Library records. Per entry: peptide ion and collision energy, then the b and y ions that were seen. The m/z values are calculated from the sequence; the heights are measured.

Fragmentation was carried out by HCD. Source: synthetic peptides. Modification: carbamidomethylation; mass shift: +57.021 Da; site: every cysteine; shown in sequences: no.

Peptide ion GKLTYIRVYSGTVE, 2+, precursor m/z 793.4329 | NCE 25
148.06|19(y1)  186.12|61(b2)  247.13|39(y2)  299.21|30(b3)  348.18|4(y3)  400.26|17(b4)
405.20|7(y4)  492.23|16(y5)  547.82|4(b9++)  563.32|14(b5)  591.34|6(b10++)  619.85|6(b11++)
644.33|1(y11++)  655.29|8(y6)  670.37|87(b12++)  676.40|11(b6)  719.91|100(b13++)  754.36|3(y7)
764.92|3(y13++)  832.50|8(b7)  910.46|19(y8)  931.57|11(b8)  1023.55|22(y9)  1094.64|21(b9)
1181.67|9(b10)  1186.61|22(y10)  1238.69|7(b11)  1287.66|37(y11)  1339.74|17(b12)  1400.74|27(y12)
1438.81|4(b13)

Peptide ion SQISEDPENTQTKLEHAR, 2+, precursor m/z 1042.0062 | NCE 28
175.12|7(y1)  216.10|48(b2)  246.16|4(y2)  329.18|20(b3)  383.21|19(y3)  512.26|12(y4)
625.34|14(y5)  660.28|43(b6)  712.37|100(y12++)  753.44|5(y6)  769.88|16(y13++)  877.92|26(y15++)
934.46|15(y16++)  1083.59|5(y9)  1197.63|7(y10)  1423.73|52(y12)

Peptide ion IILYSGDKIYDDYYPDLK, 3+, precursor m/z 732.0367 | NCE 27
147.11|12(y1)  227.18|70(b2)  260.20|23(y2)  340.26|16(b3)  472.28|24(y4)  635.34|6(y5)
652.81|11(y10++)  802.88|9(y13++)  846.39|38(y14++)  890.50|8(b8)  913.43|8(y7)  927.93|46(y15++)
984.47|100(y16++)  1028.46|12(y8)  1041.01|11(y17++)  1191.52|14(y9)  1304.60|12(y10)